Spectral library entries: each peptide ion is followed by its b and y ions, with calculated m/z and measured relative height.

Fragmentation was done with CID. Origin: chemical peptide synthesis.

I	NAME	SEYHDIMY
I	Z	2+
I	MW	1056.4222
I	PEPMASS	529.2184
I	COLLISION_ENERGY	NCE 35
mz;INTENSITY;Ion
182.081;36;y1
217.082;2;b2
313.122;14;y2
421.181;1;y6(2+)
438.681;8;b7(2+)
632.231;2;b5
745.315;26;b6
841.355;4;y6
876.356;100;b7

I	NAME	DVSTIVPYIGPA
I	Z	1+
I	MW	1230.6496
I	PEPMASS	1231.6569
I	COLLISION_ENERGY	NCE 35
mz;INTENSITY;Ion
516.266;5;b5
615.335;21;b6
617.329;100;y6
712.388;2;b7
716.398;9;y7
829.482;1;y8
875.451;6;b8
930.529;2;y9
988.535;83;b9
1017.562;3;y10
1045.556;37;b10

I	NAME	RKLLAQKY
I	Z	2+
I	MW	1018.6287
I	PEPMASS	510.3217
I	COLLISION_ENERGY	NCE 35
mz;INTENSITY;Ion
182.081;1;y1
285.203;1;b2
291.708;1;b5(2+)
310.176;11;y2
311.682;4;y5(2+)
355.737;3;b6(2+)
398.287;3;b3
419.785;100;b7(2+)
438.235;2;y3
582.409;12;b5
622.356;4;y5
710.467;46;b6
838.562;2;b7

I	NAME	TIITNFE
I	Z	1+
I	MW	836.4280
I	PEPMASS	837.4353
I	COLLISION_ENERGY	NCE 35
mz;INTENSITY;Ion
295.129;15;y2
328.223;8;b3
409.172;11;y3
429.271;11;b4
510.219;47;y4
543.314;24;b5
623.304;58;y5
690.382;100;b6

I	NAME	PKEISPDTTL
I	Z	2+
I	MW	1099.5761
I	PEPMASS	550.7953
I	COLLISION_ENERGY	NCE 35
mz;INTENSITY;Ion
226.155;14;b2
233.150;18;y2
326.687;1;b6(2+)
334.197;9;y3
355.198;14;b3
384.200;3;b7(2+)
434.724;9;b8(2+)
449.224;6;y4
468.282;94;b4
485.248;59;b9(2+)
502.269;13;y9(2+)
555.314;17;b5
633.309;100;y6
652.366;6;b6
746.393;6;y7
767.393;28;b7
868.441;43;b8
875.436;9;y8
969.489;17;b9
1003.531;4;y9

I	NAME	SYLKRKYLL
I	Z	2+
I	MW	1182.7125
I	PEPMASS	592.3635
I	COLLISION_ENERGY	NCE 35
mz;INTENSITY;Ion
245.186;3;y2
251.103;7;b2
364.187;2;b3
388.742;6;b6(2+)
408.249;4;y3
410.774;6;y6(2+)
467.316;23;y7(2+)
470.274;14;b7(2+)
526.816;100;b8(2+)
536.344;57;y4
548.847;6;y8(2+)
648.383;3;b5
692.445;9;y5
776.478;11;b6
820.540;12;y6
933.624;10;y7
939.541;7;b7